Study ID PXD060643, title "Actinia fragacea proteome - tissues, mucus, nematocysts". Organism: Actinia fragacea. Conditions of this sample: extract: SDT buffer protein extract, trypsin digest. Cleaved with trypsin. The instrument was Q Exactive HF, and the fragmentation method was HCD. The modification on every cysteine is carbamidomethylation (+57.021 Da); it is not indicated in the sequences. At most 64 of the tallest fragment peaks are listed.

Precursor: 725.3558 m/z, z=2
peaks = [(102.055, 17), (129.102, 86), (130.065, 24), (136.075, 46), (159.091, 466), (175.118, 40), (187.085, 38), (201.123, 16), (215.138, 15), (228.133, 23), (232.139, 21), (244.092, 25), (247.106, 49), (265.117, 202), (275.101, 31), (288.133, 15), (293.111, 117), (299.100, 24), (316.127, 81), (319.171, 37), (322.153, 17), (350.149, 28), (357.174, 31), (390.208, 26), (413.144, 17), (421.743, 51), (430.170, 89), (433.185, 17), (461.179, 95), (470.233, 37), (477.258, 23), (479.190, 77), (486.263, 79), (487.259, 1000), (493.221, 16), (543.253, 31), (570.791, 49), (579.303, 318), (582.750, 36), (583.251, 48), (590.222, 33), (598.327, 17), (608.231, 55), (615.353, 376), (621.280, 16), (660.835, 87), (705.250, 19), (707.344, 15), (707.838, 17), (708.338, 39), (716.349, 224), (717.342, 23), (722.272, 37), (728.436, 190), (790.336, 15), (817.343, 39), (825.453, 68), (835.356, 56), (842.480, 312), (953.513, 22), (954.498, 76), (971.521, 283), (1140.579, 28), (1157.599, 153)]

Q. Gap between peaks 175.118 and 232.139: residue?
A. A residue mass of 57.021, that of glycine (G), matches the observed gap of 57.021.

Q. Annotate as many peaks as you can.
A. 175.118 y1 | 232.139 y2 | 319.171 y3 | 390.208 y4 | 487.259 y5 | 615.353 y6 | 728.436 y7 | 842.480 y8 | 421.743 y8 2+ | 971.521 y9 | 486.263 y9 2+ | 1157.599 y10 | 579.303 y10 2+ | 660.835 y11 2+ | 293.111 b2 | 479.190 b3 | 608.231 b4 | 722.272 b5 | 835.356 b6 | 470.233 y5-NH3 | 598.327 y6-NH3 | 825.453 y8-NH3 | 953.513 y9-H2O | 954.498 y9-NH3 | 477.258 y9-H2O 2+ | 1140.579 y10-NH3 | 570.791 y10-NH3 2+ | 275.101 b2-H2O | 461.179 b3-H2O | 590.222 b4-H2O | 705.250 b5-NH3 | 817.343 b6-H2O | 102.055 a1 | 265.117 a2 | 716.349 precursor-H2O 2+ | 228.133 int(NL) | 244.092 int(EN) | 288.133 int(WE-CO) | 316.127 int(WE) | 322.153 int(YW-CO) | 350.149 int(YW) | 357.174 int(ENL) | 430.170 int(WEN) | 543.253 int(WENL) | 136.075 imm Y | 159.091 imm W

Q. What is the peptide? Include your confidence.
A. EYWENLKPASGR
How sure: 0.99

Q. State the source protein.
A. Betaine--homocysteine S-methyltransferase 1-like (LOC116294619, A0A6P8HSE7, Actinia tenebrosa), residues 344 to 355.

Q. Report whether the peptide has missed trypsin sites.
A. None present.

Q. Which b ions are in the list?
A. b2, b3, b4, b5 and b6.